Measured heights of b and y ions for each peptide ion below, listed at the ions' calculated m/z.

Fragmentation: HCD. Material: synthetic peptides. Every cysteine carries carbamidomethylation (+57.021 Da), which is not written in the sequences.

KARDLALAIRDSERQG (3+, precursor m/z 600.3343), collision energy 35
952.594;442 "b(9)", 839.510;4166 "b(8)", 798.452;1816 "b(14) 2+", 768.473;3105 "b(7)", 722.381;8090 "y(13) 2+",
720.402;8211 "b(13) 2+", 691.301;7688 "y(6)", 664.868;9991 "y(12) 2+", 655.881;1435 "b(12) 2+", 655.389;5091 "b(6)",
612.365;9067 "b(11) 2+", 608.326;2368 "y(11) 2+", 584.352;923 "b(5)", 576.274;10000 "y(5)", 572.807;1483 "y(10) 2+",
554.851;3217 "b(10) 2+", 516.265;1627 "y(9) 2+", 489.242;1212 "y(4)", 480.746;1504 "y(8) 2+", 476.801;1234 "b(9) 2+",
471.267;3235 "b(4)", 424.204;1209 "y(7) 2+", 420.259;6227 "b(8) 2+", 384.740;5864 "b(7) 2+", 360.199;5341 "y(3)",
356.240;2405 "b(3)", 328.198;2803 "b(6) 2+", 292.679;577 "b(5) 2+", 236.137;627 "b(4) 2+", 204.098;1986 "y(2)",
200.139;861 "b(2)"

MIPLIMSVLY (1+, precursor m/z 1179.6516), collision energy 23
998.578;7505 "b(9)", 935.527;4226 "y(8)", 885.494;10000 "b(8)", 786.425;1921 "b(7)", 699.393;2634 "b(6)",
612.306;268 "y(5)", 568.353;2771 "b(5)", 455.269;2883 "b(4)"

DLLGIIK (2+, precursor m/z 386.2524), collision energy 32
656.471;1032 "y(6)", 543.386;10000 "y(5)", 512.308;166 "b(5)", 430.302;7021 "y(4)", 399.224;450 "b(4)",
373.281;958 "y(3)", 342.202;140 "b(3)", 260.197;8169 "y(2)", 229.118;4324 "b(2)", 147.113;5229 "y(1)"

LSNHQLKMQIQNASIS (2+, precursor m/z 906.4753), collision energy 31
1321.704;3132 "b(11)", 1193.646;5269 "b(10)", 1080.562;4578 "b(9)", 952.503;2063 "b(8)", 853.954;2686 "b(15) 2+",
821.463;2983 "b(7)", 797.412;9829 "b(14) 2+", 753.896;10000 "b(13) 2+", 749.396;525 "y(13) 2+", 718.377;4890 "b(12) 2+",
693.368;9526 "b(6)", 661.356;3196 "b(11) 2+", 619.305;1702 "y(6)", 597.327;1978 "b(10) 2+", 580.284;7314 "b(5)",
540.785;1499 "b(9) 2+", 452.225;3140 "b(4)", 219.134;486 "y(2)", 201.123;1805 "b(2)", 110.071;764 "immonium H"

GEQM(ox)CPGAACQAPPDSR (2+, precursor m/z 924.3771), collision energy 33
1533.624;95 "y(14)", 1386.589;1175 "y(13)", 1277.471;459 "b(12)", 1226.558;5752 "y(12)", 1206.434;152 "b(11)",
1129.505;723 "y(11)", 1078.375;106 "b(10)", 1072.484;440 "y(10)", 1001.447;1920 "y(9)", 930.410;1461 "y(8)",
918.344;331 "b(9)", 847.307;369 "b(8)", 831.345;35 "y(15) 2+", 776.270;92 "b(7)", 770.379;618 "y(7)",
767.316;81 "y(14) 2+", 719.249;122 "b(6)", 693.798;320 "y(13) 2+", 642.321;1589 "y(6)", 622.196;624 "b(5)",
613.783;779 "y(12) 2+", 571.283;10000 "y(5)", 474.231;920 "y(4)", 462.165;1105 "b(4)", 377.178;401 "y(3)",
315.130;1143 "b(3)", 262.151;3147 "y(2)", 187.071;271 "b(2)", 175.119;287 "y(1)"

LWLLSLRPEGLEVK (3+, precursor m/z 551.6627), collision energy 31
1240.726;71 "y(11)", 1165.673;33 "b(10)", 1127.642;239 "y(10)", 1108.651;1105 "b(9)", 1040.610;29 "y(9)",
979.609;140 "b(8)", 770.448;2428 "y(13) 2+", 677.409;10000 "y(12) 2+", 620.867;3335 "y(11) 2+", 564.325;1401 "y(10) 2+",
554.829;111 "b(9) 2+", 545.329;131 "y(5)", 520.809;244 "y(9) 2+", 464.267;57 "y(8) 2+", 413.255;391 "b(3)",
375.224;78 "y(3)", 300.171;2769 "b(2)", 246.181;1151 "y(2)", 147.113;621 "y(1)"

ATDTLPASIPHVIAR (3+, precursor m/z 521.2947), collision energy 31
1060.626;2032 "y(10)", 963.573;1083 "y(9)", 892.536;1768 "y(8)", 805.504;572 "y(7)", 692.420;10000 "y(6)",
602.322;85 "b(12) 2+", 595.367;429 "y(5)", 587.359;498 "y(11) 2+", 530.817;6338 "y(10) 2+", 502.251;382 "b(5)",
482.290;522 "y(9) 2+", 458.309;471 "y(4)", 446.772;421 "y(8) 2+", 403.256;122 "y(7) 2+", 389.167;1123 "b(4)",
359.240;396 "y(3)", 346.714;1543 "y(6) 2+", 298.187;229 "y(5) 2+", 288.119;386 "b(3)", 246.156;152 "y(2)",
175.119;336 "y(1)", 173.092;1603 "b(2)"

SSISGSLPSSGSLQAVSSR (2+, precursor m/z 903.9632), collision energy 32
1519.771;399 "y(16)", 1432.739;505 "y(15)", 1375.718;367 "y(14)", 1288.686;776 "y(13)", 1175.601;10000 "y(12)",
1160.579;87 "b(13)", 1078.549;611 "y(11)", 991.517;558 "y(10)", 847.463;226 "y(8)", 760.431;186 "y(7)",
647.347;262 "y(6)", 644.846;166 "y(13) 2+", 632.325;80 "b(7)", 588.304;760 "y(12) 2+", 519.289;229 "y(5)",
448.251;215 "y(4)", 432.209;178 "b(5)", 375.187;278 "b(4)", 349.183;754 "y(3)", 288.155;221 "b(3)",
262.151;168 "y(2)", 175.119;199 "y(1)", 175.071;93 "b(2)"

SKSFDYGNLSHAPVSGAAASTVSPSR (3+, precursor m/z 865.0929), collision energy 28
1581.798;296 "y(17)", 1503.723;203 "b(14)", 1494.766;350 "y(16)", 1357.707;1716 "y(15)", 1307.601;3503 "b(12)",
1286.670;10000 "y(14)", 1236.564;937 "b(11)", 1189.572;6289 "y(24) 2+", 1146.056;1553 "y(23) 2+", 1118.037;255 "b(23) 2+",
1099.505;1082 "b(10)", 1090.549;5620 "y(12)", 1074.521;407 "b(22) 2+", 1072.522;1899 "y(22) 2+", 1024.987;190 "b(21) 2+",
1015.008;2634 "y(21) 2+", 1012.473;765 "b(9)", 1003.517;3477 "y(11)", 974.463;591 "b(20) 2+", 946.495;1632 "y(10)",
933.477;2231 "y(20) 2+", 930.947;1609 "b(19) 2+", 904.966;250 "y(19) 2+", 899.389;260 "b(8)", 895.429;2256 "b(18) 2+",
875.458;4404 "y(9)", 859.910;2010 "b(17) 2+", 847.945;419 "y(18) 2+", 824.392;1041 "b(16) 2+", 804.421;4841 "y(8)",
795.881;1213 "b(15) 2+", 791.403;1267 "y(17) 2+", 785.346;208 "b(7)", 752.365;3105 "b(14) 2+", 747.887;1173 "y(16) 2+",
733.384;5522 "y(7)", 728.325;891 "b(6)", 702.831;918 "b(13) 2+", 679.357;1791 "y(15) 2+", 654.304;9556 "b(12) 2+",
646.352;2117 "y(6)", 643.839;7085 "y(14) 2+", 618.786;4409 "b(11) 2+", 565.262;3010 "b(5)", 550.256;113 "b(10) 2+",
545.778;101 "y(12) 2+", 545.304;1796 "y(5)", 450.235;779 "b(4)", 446.236;2825 "y(4)", 359.204;1740 "y(3)",
303.166;1710 "b(3)", 262.151;103 "y(2)", 216.134;7715 "b(2)", 175.119;377 "y(1)"

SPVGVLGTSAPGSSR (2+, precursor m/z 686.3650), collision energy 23
1187.638;669 "y(13)", 1088.569;3179 "y(12)", 1031.548;1069 "y(11)", 932.480;7739 "y(10)", 869.473;925 "b(10)",
819.396;10000 "y(9)", 798.436;459 "b(9)", 762.374;2155 "y(8)", 711.404;773 "b(8)", 661.326;2279 "y(7)",
642.849;803 "y(14) 2+", 610.356;698 "b(7)", 594.323;513 "y(13) 2+", 574.294;1482 "y(6)", 553.334;4038 "b(6)",
544.788;73 "y(12) 2+", 503.257;3445 "y(5)", 466.743;60 "y(10) 2+", 440.250;5254 "b(5)", 406.204;174 "y(4)",
341.182;2113 "b(4)", 284.160;1504 "b(3)", 262.151;145 "y(2)", 185.092;1030 "b(2)", 175.119;58 "y(1)"